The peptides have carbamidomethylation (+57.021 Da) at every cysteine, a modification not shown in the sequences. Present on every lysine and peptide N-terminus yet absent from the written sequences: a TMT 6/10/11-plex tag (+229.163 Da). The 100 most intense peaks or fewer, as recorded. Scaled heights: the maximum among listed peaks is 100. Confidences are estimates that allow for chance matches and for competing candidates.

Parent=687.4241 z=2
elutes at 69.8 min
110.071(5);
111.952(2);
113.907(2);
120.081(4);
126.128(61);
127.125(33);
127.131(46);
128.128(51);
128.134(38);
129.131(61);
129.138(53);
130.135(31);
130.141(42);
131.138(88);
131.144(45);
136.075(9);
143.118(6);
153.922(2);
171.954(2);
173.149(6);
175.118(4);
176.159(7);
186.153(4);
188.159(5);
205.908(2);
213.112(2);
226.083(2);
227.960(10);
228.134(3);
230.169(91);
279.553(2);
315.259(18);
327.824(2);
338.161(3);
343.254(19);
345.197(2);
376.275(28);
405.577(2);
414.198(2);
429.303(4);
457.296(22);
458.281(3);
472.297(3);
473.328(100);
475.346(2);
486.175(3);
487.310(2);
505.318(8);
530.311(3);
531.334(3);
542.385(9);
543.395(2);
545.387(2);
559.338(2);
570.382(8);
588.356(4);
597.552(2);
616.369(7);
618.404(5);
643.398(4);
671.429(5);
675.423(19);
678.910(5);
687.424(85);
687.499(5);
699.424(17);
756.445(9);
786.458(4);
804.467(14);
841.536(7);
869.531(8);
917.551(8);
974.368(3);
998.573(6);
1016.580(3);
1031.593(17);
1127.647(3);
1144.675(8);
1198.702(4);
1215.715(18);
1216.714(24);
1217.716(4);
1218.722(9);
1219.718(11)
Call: INLEGLEK (0.99)
Modifications: only the fixed ones
Share of listed intensity explained: 75%
Backbone bonds with an ion: 7 of 7
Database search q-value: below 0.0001
Neutral mass: 1372.834 Da
Fragment annotation: 126.128 = tag reporter; 127.125 = tag reporter; 127.131 = tag reporter; 128.128 = tag reporter; 128.134 = tag reporter; 129.131 = tag reporter; 129.138 = tag reporter; 130.135 = tag reporter; 130.141 = tag reporter; 131.138 = tag reporter; 131.144 = tag reporter; 230.169 = whole tag; 315.259 = a1; 343.254 = b1; 376.275 = y1; 414.198 = internal-NLEG; 429.303 = a2; 457.296 = b2; 487.310 = y2-H2O; 505.318 = y2; 542.385 = a3; 570.382 = b3; 618.404 = y3; 671.429 = a4; 675.423 = y4; 678.910 = parent-NH3^2; 687.424 = parent^2; 699.424 = b4; 756.445 = b5; 786.458 = y5-H2O; 804.467 = y5; 841.536 = a6; 869.531 = b6; 917.551 = y6; 998.573 = b7; 1031.593 = y7

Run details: Sample from Drosophila melanogaster. The sample: material: embryos; time: 18-24 h after egg laying; extract: anti-HA immunoprecipitation; mixed conditions: BRWD3-HA IP and Oregon-R control IP, 3 replicates each. Protein cleavage by trypsin. Peptides were fragmented with HCD and the spectra were recorded on Orbitrap Fusion.